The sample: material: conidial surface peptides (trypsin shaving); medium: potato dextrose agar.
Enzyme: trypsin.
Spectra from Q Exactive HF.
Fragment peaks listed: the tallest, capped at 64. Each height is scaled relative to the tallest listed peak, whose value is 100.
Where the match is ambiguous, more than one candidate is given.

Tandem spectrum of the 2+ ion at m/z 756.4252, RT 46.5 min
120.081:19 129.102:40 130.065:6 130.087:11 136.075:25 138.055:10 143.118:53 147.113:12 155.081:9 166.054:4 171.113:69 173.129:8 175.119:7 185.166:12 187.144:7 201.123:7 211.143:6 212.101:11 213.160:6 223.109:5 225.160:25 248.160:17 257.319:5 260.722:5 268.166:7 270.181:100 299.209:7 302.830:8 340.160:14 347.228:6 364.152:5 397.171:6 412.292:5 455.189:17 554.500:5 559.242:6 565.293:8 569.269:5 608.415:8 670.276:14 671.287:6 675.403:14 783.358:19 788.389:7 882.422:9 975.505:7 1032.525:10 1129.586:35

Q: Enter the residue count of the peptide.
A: Residues: 15.

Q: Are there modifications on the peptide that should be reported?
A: No, there is none to report.

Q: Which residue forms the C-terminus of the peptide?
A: Lysine, written K.

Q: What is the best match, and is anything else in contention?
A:
* GIVLPGGQDSQIVTK	confident

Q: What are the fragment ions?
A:
| m/z | ion |
|---|---|
| 129.10 | y1-H2O |
| 130.09 | y1-NH3 |
| 143.12 | a2 |
| 147.11 | y1 |
| 155.08 | int(PG) |
| 171.11 | b2 |
| 173.13 | int(VT-CO) |
| 185.17 | int(IV-CO) |
| 201.12 | int(VT) |
| 211.14 | int(LP) |
| 212.10 | int(PGG) |
| 213.16 | int(IV) |
| 248.16 | y2 |
| 268.17 | int(LPG) |
| 270.18 | b3 |
| 340.16 | int(PGGQ) |
| 347.23 | y3 |
| 455.19 | int(PGGQD) |
| 565.29 | y11++ |
| 675.40 | y6 |
| 975.51 | y9 |
| 1032.53 | y10 |
| 1129.59 | y11 |

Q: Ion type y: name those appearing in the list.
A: y1, y2, y3, y6, y9, y10 and y11.

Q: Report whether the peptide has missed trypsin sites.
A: Missed cleavages: none.

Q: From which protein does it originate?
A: Uncharacterized protein (ALT_1086, A0AAN4T731, Aspergillus lentulus), residues 288 to 302 (other genes whose proteins hold it: 2).